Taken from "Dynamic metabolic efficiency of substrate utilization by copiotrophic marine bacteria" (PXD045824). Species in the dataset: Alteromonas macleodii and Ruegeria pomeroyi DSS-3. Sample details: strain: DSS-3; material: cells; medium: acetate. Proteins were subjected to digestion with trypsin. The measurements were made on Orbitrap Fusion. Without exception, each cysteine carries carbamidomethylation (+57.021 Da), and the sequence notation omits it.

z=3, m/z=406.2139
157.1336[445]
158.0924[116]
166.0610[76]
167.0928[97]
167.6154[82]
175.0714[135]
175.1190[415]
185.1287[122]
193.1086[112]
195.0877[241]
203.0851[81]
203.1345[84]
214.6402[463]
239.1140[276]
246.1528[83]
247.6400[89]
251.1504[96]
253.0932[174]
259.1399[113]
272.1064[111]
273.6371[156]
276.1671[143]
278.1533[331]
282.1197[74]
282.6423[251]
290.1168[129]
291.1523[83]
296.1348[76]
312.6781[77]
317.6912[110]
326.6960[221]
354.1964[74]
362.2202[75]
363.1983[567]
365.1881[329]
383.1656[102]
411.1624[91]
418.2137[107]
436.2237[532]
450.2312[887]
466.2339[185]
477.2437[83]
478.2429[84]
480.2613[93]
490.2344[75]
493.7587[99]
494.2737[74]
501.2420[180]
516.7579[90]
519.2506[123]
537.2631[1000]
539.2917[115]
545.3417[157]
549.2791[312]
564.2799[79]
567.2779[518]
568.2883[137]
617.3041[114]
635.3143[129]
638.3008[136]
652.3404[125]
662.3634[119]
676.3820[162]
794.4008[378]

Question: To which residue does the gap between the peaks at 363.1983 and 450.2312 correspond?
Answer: The difference is 87.0329, which corresponds to serine (S), residue mass 87.0320.

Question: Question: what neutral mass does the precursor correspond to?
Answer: By the relation M = (m/z − 1.00728) × 3, M is 1215.620 Da.

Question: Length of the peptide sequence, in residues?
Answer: 12 residues long.

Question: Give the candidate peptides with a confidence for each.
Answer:
1) ALTHGSISSSTR	99%

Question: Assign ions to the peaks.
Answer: a2+ = 157.13; y1-NH3+ = 158.09; int HG-CO = 167.09; int SS = 175.07; y1+ = 175.12; b2+ = 185.13; int HG = 195.09; int TH = 239.11; y2-NH3+ = 259.14; y2+ = 276.17; int HGS = 282.12; int THG = 296.13; y3+ = 363.20; int THGS = 383.17; y4+ = 450.23; y9++ = 466.23; b5+ = 480.26; y10++ = 516.76; y5-H2O+ = 519.25; y5+ = 537.26; b6-H2O+ = 549.28; b7-H2O+ = 662.36; y8+ = 794.40
Probable second peptide in the scan: KIHDSAMASMK (3+, m/z 406.87): y2+ = 278.15; y3+ = 365.19; y4+ = 436.22; b4+ = 494.27; y6+ = 638.30; b6+ = 652.34